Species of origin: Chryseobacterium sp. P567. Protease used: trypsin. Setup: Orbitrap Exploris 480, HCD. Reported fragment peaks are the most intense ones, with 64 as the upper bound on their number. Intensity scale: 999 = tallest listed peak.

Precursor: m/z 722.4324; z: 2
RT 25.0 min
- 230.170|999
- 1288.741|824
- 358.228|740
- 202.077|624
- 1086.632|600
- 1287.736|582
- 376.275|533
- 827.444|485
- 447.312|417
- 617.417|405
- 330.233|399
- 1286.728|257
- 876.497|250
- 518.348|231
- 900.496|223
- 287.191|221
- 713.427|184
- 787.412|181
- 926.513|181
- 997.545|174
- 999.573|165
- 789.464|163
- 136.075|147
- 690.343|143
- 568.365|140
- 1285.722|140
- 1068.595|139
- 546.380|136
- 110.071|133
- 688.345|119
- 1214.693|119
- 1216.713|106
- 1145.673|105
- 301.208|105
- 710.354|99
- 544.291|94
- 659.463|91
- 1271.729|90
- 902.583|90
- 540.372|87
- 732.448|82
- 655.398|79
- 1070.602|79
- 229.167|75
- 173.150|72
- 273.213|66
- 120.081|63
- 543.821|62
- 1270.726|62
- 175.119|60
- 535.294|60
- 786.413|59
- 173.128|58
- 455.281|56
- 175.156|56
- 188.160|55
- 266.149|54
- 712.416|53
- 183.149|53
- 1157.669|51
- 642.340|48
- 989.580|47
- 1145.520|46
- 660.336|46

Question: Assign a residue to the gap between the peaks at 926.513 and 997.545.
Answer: They sit 71.032 apart, and that matches alanine (A) (residue mass 71.037).

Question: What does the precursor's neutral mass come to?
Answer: Using (m/z − 1.00728) × 2, the mass is 1442.850 Da.

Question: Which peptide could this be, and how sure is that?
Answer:
#1 (+229.16)-GAPLSGDVAAK(+229.16) - 0.99

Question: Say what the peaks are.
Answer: 376.275 is y1 +K(+229.16), 447.312 is y2 +A, 518.348 is y3 +A, 617.417 is y4 +V, 732.448 is y5 +D, 789.464 is y6 +G, 876.497 is y7 +S, 989.580 is y8 +L, 1086.632 is y9 +P, 543.821 is y9^2, 1157.669 is y10 +A, 287.191 is b1 +(+229.16)-G, 358.228 is b2 +A, 455.281 is b3 +P, 568.365 is b4 +L, 655.398 is b5 +S, 712.416 is b6 +G, 827.444 is b7 +D, 926.513 is b8 +V, 997.545 is b9 +A, 1068.595 is b10 +A, 330.233 is a2, 540.372 is a4, 713.427 is prec-18^2, 230.170 is cleaved tag

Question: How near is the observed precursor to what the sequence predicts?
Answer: Using the theoretical m/z of 722.4322, one obtains an error of +0.3 ppm.

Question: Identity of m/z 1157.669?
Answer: m/z 1157.669 is y10: the last 10 residues (APLSGDVAAK), charge 1+.

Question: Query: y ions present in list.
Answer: y1, y2, y3, y4, y5, y6, y7, y8, y9 and y10.

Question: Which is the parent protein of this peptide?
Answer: Cytochrome ubiquinol oxidase subunit I (EG352_22485, A0AAD1DX79, Chryseobacterium indologenes), residues 229 to 239 (not unique: other genes encoding it, 4).